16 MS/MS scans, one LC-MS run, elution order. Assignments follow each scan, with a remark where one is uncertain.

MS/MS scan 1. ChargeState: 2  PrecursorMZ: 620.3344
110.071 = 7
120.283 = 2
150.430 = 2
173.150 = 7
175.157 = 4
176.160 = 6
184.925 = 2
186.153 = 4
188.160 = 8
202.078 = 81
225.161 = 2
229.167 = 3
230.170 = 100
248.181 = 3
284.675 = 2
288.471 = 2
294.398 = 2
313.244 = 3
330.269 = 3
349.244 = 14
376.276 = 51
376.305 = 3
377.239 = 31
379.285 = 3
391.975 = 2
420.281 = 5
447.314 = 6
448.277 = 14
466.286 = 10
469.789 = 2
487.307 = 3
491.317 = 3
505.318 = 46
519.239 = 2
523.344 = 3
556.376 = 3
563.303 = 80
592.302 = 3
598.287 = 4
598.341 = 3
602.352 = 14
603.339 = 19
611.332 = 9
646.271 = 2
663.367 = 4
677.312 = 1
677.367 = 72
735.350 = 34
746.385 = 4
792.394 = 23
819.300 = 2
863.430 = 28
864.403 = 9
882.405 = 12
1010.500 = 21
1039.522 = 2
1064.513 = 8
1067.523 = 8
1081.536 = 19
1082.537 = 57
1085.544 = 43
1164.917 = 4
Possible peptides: {"(+229.16)-FAN(+0.98)GDEK(+229.16)": "98%"}
Peaks accounted for:
ion	m/z
tag ion	230.17
a1	349.24
y1	376.28
b1	377.24
a2	420.28
b2	448.28
y2-H2O	487.31
y2	505.32
b3	563.30
precursor-H2O++	611.33
y4	677.37
b5	735.35
y5	792.39
y6	863.43

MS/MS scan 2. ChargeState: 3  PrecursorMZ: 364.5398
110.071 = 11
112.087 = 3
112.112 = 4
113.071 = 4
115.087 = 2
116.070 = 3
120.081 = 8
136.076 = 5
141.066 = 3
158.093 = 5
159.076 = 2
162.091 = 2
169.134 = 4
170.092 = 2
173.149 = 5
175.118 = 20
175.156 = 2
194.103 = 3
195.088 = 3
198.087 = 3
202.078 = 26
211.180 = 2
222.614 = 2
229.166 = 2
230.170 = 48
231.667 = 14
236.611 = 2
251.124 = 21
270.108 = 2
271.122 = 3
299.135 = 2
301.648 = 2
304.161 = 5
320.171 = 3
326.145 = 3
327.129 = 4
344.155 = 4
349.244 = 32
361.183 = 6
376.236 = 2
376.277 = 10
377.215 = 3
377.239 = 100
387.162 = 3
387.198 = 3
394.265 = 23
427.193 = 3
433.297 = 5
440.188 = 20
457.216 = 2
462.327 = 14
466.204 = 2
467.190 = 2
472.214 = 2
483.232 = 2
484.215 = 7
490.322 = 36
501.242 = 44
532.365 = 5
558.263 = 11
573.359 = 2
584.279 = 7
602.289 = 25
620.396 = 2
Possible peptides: {"(+229.16)-FITGT(-18.01)GER": "90%"}
Peaks accounted for:
ion	m/z
imm(R-NH3)	112.09
int GT(-18.01)-CO	113.07
imm(F)	120.08
int GT(-18.01)	141.07
y1-NH3	158.09
int TG	159.08
y1	175.12
int GT(-18.01)G	198.09
y4++	222.61
tag ion	230.17
y5++	251.12
int T(-18.01)GE	270.11
int TGT(-18.01)G	299.14
y6++	301.65
y2	304.16
int GT(-18.01)GE	327.13
y3-NH3	344.16
a1	349.24
y3	361.18
b1	377.24
y4-NH3	427.19
a2	462.33
y5-H2O	483.23
y5-NH3	484.22
b2	490.32
y5	501.24
b3-H2O	573.36
y6-H2O	584.28
y6	602.29

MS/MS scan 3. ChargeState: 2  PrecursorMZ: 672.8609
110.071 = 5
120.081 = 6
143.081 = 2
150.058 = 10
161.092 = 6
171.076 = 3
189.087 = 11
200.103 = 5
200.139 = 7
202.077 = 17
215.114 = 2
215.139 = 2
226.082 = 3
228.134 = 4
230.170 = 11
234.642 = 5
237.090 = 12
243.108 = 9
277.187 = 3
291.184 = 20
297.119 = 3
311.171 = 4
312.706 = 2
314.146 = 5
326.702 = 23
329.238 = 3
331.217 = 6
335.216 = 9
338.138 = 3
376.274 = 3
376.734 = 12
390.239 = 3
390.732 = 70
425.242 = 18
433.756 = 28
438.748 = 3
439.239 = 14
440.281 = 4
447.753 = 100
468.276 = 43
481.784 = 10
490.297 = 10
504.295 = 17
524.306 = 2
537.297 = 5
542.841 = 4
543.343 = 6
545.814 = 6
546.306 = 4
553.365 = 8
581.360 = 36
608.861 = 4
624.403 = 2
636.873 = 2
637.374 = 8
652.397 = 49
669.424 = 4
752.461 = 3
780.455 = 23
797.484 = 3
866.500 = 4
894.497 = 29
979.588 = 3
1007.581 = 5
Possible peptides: {"(+229.16)-THLAQNITSM": "99%"}
Peaks accounted for:
ion	m/z
imm(H)	110.07
y1	150.06
int TS-CO	161.09
int TS-H2O	171.08
int TS	189.09
int AQ	200.10
int NI-CO	200.14
int QN-CO	215.11
int IT	215.14
int NI	228.13
tag ion	230.17
y2	237.09
int QN	243.11
int AQN	314.15
b1	331.22
y3	338.14
b5++	390.73
b6-H2O++	438.75
b6-NH3++	439.24
a2	440.28
b6++	447.75
b2	468.28
b7++	504.30
b8-H2O++	545.81
b8-NH3++	546.31
a3	553.37
b3	581.36
a4	624.40
b4	652.40
a5	752.46
b5	780.46
a6	866.50
b6	894.50
a7	979.59
b7	1007.58

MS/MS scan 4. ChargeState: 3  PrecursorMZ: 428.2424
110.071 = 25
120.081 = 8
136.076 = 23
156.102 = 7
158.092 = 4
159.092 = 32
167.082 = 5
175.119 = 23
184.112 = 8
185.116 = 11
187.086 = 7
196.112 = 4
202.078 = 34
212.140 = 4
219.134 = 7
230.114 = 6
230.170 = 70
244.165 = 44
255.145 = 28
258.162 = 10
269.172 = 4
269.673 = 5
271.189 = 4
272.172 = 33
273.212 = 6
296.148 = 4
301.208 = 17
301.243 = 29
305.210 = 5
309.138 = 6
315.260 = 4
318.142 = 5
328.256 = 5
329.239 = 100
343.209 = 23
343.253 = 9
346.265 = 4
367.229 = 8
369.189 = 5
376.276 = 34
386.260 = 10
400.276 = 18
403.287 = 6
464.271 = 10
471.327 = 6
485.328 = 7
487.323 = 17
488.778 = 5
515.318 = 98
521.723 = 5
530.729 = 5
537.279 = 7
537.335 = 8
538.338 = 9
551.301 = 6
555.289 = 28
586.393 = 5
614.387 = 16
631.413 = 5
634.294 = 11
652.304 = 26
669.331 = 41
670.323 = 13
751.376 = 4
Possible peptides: {"(+229.16)-VWVNET(-18.01)APR": "65%", "(+229.16)-VWVNE(-18.01)TAPR": "25%"}
The peaks do not settle the modification site.
Peaks accounted for, assuming the first:
ion	m/z
y1-NH3	158.09
imm(W)	159.09
y1	175.12
tag ion	230.17
y2-NH3	255.15
y2	272.17
a1	301.24
b1	329.24
y3	343.21
a2	487.32
b2	515.32
y5-H2O	537.28
y5	555.29
a3	586.39
b3	614.39
y6-NH3	652.30
y6	669.33
y7-NH3	751.38

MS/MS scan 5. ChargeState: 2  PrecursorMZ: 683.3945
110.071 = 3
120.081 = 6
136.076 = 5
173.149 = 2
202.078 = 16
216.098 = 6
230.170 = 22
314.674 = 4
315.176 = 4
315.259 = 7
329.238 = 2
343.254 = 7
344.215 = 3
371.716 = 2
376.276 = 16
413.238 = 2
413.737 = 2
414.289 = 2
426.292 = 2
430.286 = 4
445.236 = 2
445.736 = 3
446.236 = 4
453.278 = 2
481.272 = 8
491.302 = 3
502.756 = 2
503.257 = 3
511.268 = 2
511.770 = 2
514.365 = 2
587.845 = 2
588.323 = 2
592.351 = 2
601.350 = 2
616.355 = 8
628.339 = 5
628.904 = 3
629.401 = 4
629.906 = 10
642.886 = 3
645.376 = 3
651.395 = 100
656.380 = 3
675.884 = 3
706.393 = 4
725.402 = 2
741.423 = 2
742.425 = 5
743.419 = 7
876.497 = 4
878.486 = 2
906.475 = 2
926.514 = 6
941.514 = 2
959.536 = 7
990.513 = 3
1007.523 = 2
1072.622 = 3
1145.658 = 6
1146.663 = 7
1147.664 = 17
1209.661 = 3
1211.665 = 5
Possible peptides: {"(+229.16)-LM(+15.99)GLNTDK(+229.16)": "90%"}
Peaks accounted for:
ion	m/z
tag ion	230.17
a1	315.26
b1	343.25
y1	376.28
b2-CH4SO	426.29
y2	491.30
y3	592.35
precursor-CH4SO++	651.40
y4	706.39
y6	876.50
b7-CH4SO	926.51
y7-CH4SO	959.54
b7	990.51

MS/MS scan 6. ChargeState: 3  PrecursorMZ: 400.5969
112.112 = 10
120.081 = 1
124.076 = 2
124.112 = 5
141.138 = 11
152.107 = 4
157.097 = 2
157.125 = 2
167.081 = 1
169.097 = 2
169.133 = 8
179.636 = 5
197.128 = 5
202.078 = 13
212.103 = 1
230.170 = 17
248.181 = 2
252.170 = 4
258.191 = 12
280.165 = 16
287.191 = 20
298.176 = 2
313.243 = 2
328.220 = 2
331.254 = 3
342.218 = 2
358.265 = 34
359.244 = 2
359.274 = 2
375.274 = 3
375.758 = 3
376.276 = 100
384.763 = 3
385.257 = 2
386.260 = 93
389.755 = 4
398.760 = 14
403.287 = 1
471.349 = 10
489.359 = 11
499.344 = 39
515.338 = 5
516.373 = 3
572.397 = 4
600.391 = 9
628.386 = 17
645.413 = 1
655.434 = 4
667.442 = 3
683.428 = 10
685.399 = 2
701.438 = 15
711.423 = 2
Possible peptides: {"(+229.16)-GVIET(-18.01)IK(+229.16)": "90%"}
Peaks accounted for:
ion	m/z
int T(-18.01)I-CO	169.13
int T(-18.01)I	197.13
tag ion	230.17
b1	287.19
y4-H2O++	342.22
a2	358.27
y1	376.28
b2	386.26
y5-H2O++	398.76
a3	471.35
y2	489.36
b3	499.34
y3	572.40
precursor++	600.39
b4	628.39
y4-H2O	683.43
y4	701.44
b5	711.42

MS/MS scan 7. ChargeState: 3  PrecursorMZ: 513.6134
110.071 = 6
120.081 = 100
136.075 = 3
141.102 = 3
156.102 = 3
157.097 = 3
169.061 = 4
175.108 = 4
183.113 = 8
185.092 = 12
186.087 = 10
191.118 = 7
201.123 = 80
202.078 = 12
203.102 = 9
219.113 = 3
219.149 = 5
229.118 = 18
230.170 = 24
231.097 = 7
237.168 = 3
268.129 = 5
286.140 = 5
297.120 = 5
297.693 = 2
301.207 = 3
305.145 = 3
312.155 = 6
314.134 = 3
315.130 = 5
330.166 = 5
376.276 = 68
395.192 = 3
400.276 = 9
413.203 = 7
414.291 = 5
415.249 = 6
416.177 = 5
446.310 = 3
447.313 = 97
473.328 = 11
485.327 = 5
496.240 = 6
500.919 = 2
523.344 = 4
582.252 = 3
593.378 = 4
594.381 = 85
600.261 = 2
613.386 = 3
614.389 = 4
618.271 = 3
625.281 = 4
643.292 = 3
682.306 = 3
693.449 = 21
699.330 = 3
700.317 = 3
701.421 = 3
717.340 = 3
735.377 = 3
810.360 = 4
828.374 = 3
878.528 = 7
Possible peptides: {"DLTTTEGQVFAK(+229.16)": "99%"}
Peaks accounted for:
ion	m/z
imm(F)	120.08
int TT-CO	175.11
int TT-H2O	185.09
int GQ	186.09
int FA-CO	191.12
a2	201.12
int TT	203.10
int FA	219.11
b2	229.12
tag ion	230.17
int TE	231.10
int EGQ-H2O	297.12
y3++	297.69
b3-H2O	312.16
int EGQ	315.13
b3	330.17
y1	376.28
b4-H2O	413.20
int TEGQ	416.18
y2	447.31
y3	594.38
b6-H2O	643.29
y4	693.45
b7-H2O	700.32
b8-H2O	828.37
y6	878.53

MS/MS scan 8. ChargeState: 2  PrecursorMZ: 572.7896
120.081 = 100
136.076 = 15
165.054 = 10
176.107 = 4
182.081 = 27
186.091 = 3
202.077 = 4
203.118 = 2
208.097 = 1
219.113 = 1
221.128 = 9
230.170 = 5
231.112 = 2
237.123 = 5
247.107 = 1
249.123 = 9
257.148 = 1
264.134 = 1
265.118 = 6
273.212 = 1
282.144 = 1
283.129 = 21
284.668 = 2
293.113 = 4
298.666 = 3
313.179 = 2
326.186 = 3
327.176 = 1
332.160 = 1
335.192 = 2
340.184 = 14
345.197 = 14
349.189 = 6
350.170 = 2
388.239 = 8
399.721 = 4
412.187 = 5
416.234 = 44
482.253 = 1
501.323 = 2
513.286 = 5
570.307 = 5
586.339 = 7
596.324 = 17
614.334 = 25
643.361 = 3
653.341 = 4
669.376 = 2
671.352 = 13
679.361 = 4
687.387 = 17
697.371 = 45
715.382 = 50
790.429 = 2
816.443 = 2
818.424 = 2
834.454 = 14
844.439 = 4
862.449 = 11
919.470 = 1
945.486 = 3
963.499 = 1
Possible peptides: {"(+229.16)-DAPTTFTY": "99%"}
Peaks accounted for:
ion	m/z
imm(F)	120.08
imm(Y)	136.08
y1	182.08
int TF-CO	221.13
tag ion	230.17
int TF-H2O	231.11
int TF	249.12
y2-H2O	265.12
y2	283.13
int TTF-H2O	332.16
b1	345.20
int TTF	350.17
a2	388.24
y3-H2O	412.19
b2	416.23
b3	513.29
a4	586.34
b4-H2O	596.32
b4	614.33
a5	687.39
b5-H2O	697.37
b5	715.38
a6	834.45
b6-H2O	844.44
b6	862.45
b7-H2O	945.49
b7	963.50

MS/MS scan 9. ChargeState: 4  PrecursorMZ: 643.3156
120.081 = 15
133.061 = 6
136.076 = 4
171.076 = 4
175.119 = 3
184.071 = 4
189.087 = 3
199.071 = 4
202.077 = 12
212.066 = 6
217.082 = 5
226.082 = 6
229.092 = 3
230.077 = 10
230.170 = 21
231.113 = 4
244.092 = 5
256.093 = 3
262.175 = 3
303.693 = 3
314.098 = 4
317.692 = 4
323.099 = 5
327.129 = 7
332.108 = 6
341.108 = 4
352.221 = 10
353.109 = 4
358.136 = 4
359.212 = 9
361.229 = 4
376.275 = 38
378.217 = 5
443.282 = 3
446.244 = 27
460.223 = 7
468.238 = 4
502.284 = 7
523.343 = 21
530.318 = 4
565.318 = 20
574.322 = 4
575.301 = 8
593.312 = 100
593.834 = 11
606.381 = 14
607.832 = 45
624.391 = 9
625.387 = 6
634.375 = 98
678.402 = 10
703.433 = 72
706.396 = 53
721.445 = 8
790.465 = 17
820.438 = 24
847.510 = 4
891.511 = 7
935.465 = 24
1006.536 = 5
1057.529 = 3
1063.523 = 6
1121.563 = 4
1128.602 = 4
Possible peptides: unidentified

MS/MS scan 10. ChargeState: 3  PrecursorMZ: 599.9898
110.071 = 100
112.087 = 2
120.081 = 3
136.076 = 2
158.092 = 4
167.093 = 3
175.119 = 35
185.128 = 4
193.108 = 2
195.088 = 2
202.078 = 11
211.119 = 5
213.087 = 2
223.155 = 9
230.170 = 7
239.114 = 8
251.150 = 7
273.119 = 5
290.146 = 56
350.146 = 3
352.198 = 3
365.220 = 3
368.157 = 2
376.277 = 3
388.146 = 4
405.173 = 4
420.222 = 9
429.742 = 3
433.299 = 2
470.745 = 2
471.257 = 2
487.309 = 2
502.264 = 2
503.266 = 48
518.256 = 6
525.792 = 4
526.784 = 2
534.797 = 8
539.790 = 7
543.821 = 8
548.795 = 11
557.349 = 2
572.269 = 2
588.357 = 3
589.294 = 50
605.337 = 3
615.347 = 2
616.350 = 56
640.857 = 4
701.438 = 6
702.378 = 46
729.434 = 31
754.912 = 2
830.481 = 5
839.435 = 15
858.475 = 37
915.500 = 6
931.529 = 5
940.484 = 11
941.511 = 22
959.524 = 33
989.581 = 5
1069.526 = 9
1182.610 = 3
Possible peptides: {"(+229.16)-GTDLIETHIALN(+0.98)DR": "99%"}
Peaks accounted for:
ion	m/z
imm(H)	110.07
imm(R-NH3)	112.09
y1-NH3	158.09
y1	175.12
int IA	185.13
int TH-CO	211.12
int HI-CO	223.16
tag ion	230.17
int TH	239.11
int HI	251.15
y2-NH3	273.12
y2	290.15
int ETH-H2O	350.15
int THI	352.20
int ETH	368.16
y3-NH3	388.15
y3	405.17
y7++	420.22
y8++	470.75
b3	503.27
y4	518.26
b8-H2O++	539.79
b8++	548.80
y5-NH3	572.27
a4	588.36
y5	589.29
b9++	605.34
b4	616.35
b10++	640.86
a5	701.44
y6	702.38
b5	729.43
b12++	754.91
a6	830.48
y7	839.44
b6	858.48
a7	931.53
y8	940.48
b7-H2O	941.51
b7	959.52
y9	1069.53
y10	1182.61

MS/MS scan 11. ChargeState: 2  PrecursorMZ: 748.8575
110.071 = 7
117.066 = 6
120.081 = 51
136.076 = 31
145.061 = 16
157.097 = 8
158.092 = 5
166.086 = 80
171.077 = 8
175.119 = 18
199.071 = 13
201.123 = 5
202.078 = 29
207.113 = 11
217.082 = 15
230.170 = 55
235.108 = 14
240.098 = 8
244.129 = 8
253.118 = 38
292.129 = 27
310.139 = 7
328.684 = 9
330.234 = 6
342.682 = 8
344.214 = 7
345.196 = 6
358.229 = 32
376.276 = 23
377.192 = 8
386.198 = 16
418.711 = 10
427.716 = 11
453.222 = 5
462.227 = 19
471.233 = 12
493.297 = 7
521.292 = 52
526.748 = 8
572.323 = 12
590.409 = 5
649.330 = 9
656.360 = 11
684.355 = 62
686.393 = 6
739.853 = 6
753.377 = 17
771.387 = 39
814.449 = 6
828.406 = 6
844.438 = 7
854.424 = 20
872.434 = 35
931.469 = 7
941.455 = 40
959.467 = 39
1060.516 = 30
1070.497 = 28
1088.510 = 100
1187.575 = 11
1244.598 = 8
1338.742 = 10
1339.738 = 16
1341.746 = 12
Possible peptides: {"(+229.16)-QYYSTSEVGSF": "99%"}
Peaks accounted for:
ion	m/z
int GS-CO	117.07
imm(F)	120.08
imm(Y)	136.08
int GS	145.06
int VG	157.10
y1	166.09
int SE-H2O	199.07
int SE	217.08
tag ion	230.17
y2-H2O	235.11
int VGS	244.13
y2	253.12
y3-H2O	292.13
y3	310.14
a1	330.23
b1	358.23
a2	493.30
b2	521.29
a3	656.36
b3	684.36
precursor-H2O++	739.85
b4-H2O	753.38
b4	771.39
a5	844.44
b5-H2O	854.42
b5	872.43
a6	931.47
b6-H2O	941.46
b6	959.47
a7	1060.52
b7-H2O	1070.50
b7	1088.51
b8	1187.58
b9	1244.60

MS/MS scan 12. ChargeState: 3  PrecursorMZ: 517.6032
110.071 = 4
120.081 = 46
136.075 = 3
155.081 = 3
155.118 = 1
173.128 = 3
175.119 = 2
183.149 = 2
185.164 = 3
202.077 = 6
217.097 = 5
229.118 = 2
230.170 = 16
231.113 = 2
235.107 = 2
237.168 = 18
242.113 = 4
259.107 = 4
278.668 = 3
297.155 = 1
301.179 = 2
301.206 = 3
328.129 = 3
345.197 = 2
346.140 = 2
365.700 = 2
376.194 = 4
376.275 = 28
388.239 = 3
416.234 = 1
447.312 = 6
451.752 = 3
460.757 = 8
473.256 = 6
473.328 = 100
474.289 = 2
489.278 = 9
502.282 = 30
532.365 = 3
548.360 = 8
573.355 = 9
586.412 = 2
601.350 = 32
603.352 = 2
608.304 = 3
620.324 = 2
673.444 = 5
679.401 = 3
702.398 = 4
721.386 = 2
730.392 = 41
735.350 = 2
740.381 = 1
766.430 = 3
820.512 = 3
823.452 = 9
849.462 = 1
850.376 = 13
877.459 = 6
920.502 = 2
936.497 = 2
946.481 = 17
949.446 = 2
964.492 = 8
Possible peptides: {"(+229.16)-DQFN(+0.98)DVLLNSR": "85%", "none of these": "15%"}
Peaks accounted for:
ion	m/z
imm(F)	120.08
y1	175.12
tag ion	230.17
b1	345.20
y3	376.19
b2	473.26
y4	489.28
b3	620.32
b4	735.35
b5	850.38
b6	949.45

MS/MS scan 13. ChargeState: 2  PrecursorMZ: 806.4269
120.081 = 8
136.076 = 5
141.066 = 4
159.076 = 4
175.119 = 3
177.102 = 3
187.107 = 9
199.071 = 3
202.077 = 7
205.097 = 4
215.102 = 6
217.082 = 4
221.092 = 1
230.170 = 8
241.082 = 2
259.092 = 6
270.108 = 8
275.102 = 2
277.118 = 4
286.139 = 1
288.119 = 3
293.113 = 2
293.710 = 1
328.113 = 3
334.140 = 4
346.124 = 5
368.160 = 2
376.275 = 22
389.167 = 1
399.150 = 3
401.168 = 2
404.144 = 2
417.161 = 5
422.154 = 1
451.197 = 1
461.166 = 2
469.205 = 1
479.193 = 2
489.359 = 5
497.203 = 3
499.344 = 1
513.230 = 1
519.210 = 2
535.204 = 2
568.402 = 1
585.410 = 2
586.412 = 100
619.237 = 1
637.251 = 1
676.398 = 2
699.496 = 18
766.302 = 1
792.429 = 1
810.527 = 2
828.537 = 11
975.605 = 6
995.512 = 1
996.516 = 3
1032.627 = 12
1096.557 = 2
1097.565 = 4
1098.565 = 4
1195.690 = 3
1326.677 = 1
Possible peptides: {"ASEEYGFEIPLK(+229.16)": "99%"}
Peaks accounted for:
ion	m/z
imm(F)	120.08
imm(Y)	136.08
b2-H2O	141.07
b2	159.08
int GF-CO	177.10
int SE-H2O	199.07
int GF	205.10
int SE	217.08
int YG	221.09
tag ion	230.17
int EE-H2O	241.08
int EE	259.09
b3-H2O	270.11
int EY-H2O	275.10
int FE	277.12
b3	288.12
int EY	293.11
int SEE-H2O	328.11
int GFE	334.14
int SEE	346.12
int YGF	368.16
y1	376.28
a4	389.17
b4-H2O	399.15
int EEY-H2O	404.14
b4	417.16
int EEY	422.15
y2	489.36
int EYGF	497.20
y3-H2O	568.40
y3	586.41
b6-H2O	619.24
b6	637.25
y4	699.50
b7-H2O	766.30
y5-H2O	810.53
y5	828.54
y6	975.61
y7	1032.63
y8	1195.69

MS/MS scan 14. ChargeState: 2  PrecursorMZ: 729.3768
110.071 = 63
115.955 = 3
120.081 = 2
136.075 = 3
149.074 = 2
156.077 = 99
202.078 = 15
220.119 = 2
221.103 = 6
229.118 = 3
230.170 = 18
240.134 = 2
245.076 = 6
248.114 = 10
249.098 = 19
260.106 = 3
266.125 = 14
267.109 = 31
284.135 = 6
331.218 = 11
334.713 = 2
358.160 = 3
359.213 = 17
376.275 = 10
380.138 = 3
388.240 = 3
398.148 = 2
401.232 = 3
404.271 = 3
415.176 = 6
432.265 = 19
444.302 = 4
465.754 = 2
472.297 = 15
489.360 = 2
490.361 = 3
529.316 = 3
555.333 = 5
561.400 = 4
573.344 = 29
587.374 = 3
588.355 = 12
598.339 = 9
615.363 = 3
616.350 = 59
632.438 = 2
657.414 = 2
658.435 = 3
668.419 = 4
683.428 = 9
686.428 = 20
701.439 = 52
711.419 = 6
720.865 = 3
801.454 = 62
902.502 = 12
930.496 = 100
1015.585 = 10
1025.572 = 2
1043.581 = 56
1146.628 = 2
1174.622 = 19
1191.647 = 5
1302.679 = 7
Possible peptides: {"(+229.16)-EITIDELMQH": "99%"}
Peaks accounted for:
ion	m/z
imm(H)	110.07
y1	156.08
int ID	229.12
tag ion	230.17
int DE	245.08
int MQ	260.11
y2-H2O	266.13
y2-NH3	267.11
y2	284.14
a1	331.22
int IDE	358.16
b1	359.21
y3-NH3	398.15
y3	415.18
a2	444.30
b2	472.30
b3-H2O	555.33
b3	573.34
a4	658.44
b4-H2O	668.42
b4	686.43
precursor-NH3++	720.87
b5	801.45
a6	902.50
b6	930.50
a7	1015.59
b7-H2O	1025.57
b7	1043.58
a8	1146.63
b8	1174.62
b9	1302.68

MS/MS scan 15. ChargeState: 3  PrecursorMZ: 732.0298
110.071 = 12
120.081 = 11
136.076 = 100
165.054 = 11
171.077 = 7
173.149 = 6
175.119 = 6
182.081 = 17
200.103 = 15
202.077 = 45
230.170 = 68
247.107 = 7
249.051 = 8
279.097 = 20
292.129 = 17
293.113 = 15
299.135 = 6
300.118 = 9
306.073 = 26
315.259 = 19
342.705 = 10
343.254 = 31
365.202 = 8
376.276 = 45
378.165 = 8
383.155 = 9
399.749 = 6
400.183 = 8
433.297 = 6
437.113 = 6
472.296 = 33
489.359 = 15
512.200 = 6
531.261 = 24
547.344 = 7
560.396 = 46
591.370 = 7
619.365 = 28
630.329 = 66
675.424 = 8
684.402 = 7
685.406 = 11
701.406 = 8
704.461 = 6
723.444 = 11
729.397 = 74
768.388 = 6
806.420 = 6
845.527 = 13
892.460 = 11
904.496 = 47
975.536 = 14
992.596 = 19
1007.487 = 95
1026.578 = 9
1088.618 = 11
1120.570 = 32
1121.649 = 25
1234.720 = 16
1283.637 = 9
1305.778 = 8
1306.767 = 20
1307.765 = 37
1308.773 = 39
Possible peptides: {"(+229.16)-GDEVVYDLYTGTGTIAQY": "90%"}
Peaks accounted for:
ion	m/z
imm(Y)	136.08
y1	182.08
tag ion	230.17
y2-H2O	292.13
y2-NH3	293.11
int VYD	378.17
b3	531.26
b4	630.33
a5	701.41
b5	729.40
b6	892.46
b7	1007.49
b8	1120.57
b9	1283.64

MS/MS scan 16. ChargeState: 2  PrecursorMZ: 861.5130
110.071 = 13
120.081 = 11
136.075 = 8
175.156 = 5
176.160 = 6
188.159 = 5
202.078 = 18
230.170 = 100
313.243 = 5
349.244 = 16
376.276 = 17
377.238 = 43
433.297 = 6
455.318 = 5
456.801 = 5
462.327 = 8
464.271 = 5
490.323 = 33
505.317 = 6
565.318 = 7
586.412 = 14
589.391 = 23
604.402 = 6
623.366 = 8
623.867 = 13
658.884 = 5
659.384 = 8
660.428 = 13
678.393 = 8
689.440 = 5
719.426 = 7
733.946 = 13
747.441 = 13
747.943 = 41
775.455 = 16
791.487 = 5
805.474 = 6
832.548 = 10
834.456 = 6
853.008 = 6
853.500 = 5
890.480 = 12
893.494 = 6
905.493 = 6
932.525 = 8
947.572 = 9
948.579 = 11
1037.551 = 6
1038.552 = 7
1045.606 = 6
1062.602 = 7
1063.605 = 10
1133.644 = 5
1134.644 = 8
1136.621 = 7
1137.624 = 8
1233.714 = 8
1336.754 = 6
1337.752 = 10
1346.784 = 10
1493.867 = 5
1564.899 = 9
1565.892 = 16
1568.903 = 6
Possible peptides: {"(+229.16)-FIVAN(+0.98)DFVK(+229.16)PL": "99%"}
Peaks accounted for:
ion	m/z
imm(F)	120.08
tag ion	230.17
a1	349.24
b1	377.24
a2	462.33
b2	490.32
y3	586.41
b3	589.39
int FVK(+229.16)	604.40
b4	660.43
int DFVK(+229.16)	719.43
b9++	747.44
b5	775.46
y5	832.55
precursor-NH3++	853.01
b6	890.48
y6	947.57
y6 iso1	948.58
b7	1037.55
b7 iso1	1038.55
y7	1062.60
y8	1133.64
b8	1136.62
b8 iso1	1137.62
b9	1493.87

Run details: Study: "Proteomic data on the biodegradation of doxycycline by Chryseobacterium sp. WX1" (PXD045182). The sample was obtained from Chryseobacterium sp. P567. Sample details: strain: WX1; material: cells; time: 24 h; medium: doxycycline degradation medium. The digest was prepared with trypsin. Spectra were recorded on Orbitrap Exploris 480 using HCD fragmentation.